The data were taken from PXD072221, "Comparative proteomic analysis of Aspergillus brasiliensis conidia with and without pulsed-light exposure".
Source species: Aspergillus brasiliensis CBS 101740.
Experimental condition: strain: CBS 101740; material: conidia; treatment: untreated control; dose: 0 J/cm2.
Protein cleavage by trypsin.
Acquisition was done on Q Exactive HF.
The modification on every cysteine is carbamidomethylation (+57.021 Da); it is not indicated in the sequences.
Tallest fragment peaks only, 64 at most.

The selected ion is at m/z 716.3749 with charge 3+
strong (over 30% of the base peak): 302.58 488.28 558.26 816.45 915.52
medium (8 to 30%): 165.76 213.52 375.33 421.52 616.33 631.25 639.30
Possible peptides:
  (ac)-SELRFDNQTVVVTGAGGGLGK, 60%
Neutral mass: 2146.103 Da
Peak assignments:
488.28 y6
558.26 b9-H2O++
616.33 y8
816.45 y10
915.52 y11